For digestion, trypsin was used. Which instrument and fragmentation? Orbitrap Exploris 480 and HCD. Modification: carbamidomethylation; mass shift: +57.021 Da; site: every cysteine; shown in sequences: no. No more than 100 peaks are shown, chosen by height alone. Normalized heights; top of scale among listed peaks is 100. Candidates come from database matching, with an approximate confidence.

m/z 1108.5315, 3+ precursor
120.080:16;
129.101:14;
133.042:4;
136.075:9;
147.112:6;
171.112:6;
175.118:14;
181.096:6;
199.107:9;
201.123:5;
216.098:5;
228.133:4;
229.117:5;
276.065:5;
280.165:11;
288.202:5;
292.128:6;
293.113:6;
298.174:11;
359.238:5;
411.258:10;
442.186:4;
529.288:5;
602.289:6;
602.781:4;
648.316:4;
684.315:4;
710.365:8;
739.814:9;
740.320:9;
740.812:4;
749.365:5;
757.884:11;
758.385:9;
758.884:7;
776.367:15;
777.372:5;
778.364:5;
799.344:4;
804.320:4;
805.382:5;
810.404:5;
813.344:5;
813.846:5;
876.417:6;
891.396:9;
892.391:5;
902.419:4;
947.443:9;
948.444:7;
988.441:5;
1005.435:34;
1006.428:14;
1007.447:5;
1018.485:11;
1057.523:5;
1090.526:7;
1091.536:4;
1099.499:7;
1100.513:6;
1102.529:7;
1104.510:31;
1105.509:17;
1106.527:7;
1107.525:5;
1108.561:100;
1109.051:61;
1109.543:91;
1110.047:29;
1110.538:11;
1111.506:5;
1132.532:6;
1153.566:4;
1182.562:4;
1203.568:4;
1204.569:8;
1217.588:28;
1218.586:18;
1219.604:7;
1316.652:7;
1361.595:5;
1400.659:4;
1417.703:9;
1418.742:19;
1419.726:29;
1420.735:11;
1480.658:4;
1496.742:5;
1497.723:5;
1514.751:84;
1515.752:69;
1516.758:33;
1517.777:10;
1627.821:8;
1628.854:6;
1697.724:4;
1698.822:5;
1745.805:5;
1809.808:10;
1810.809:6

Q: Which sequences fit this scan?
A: TKAEVM[+15.9949]EAAANACDFALPTVLVNDQCEALR (99%)

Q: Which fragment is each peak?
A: 175.118 [y1]; 288.202 [y2]; 359.238 [y3]; 648.316 [y5]; 776.367 [y6]; 891.396 [y7]; 1005.435 [y8]; 1104.510 [y9]; 1217.588 [y10]; 1316.652 [y11]; 1417.703 [y12]; 1514.751 [y13]; 757.884 [y13++]; 1627.821 [y14]; 1153.566 [y20++]; 529.288 [b5]; 805.382 [b7]; 876.417 [b8]; 947.443 [b9]; 1018.485 [b10]; 1132.532 [b11]; 1203.568 [b12]; 602.289 [b12++]; 739.814 [b14++]; 813.344 [b15++]; 1809.808 [b17]; 1400.659 [y12-NH3]; 1496.742 [y13-H2O]; 1497.723 [y13-NH3]; 749.365 [y13-NH3++]; 1745.805 [b17-CH4SO]; 1102.529 [prec-H2O+++]; 171.112 [int(PT-CO)]; 181.096 [int(PT-H2O)]; 199.107 [int(PT)]; 201.123 [int(TV)]; 229.117 [int(EV)]; 276.065 [int(CD)]; 280.165 [int(PTV-H2O)]; 298.174 [int(PTV)]; 411.258 [int(LPTV)]; 120.080 [Imm-F]; 133.042 [Imm-C(cam)]; 740.320 [b14++ isotope]; 758.385 [y13++ isotope]; 758.884 [y13++ 2nd isotope]; 777.372 [y6 isotope]; 813.846 [b15++ isotope]; 948.444 [b9 isotope]; 1105.509 [y9 isotope]; 1218.586 [y10 isotope]; 1515.752 [y13 isotope]; 1516.758 [y13 2nd isotope]; 1810.809 [b17 isotope]

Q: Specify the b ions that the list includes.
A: b5, b7, b8, b9, b10, b11, b12, b14, b15 and b17.

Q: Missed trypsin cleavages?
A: The enzyme failed to cut after K2, giving a count of 1.

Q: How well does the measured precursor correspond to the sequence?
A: Taking 1108.5283 as the calculated m/z, the error equals +2.8 ppm.

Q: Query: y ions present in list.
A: y1, y2, y3, y5, y6, y7, y8, y9, y10, y11, y12, y13, y14 and y20.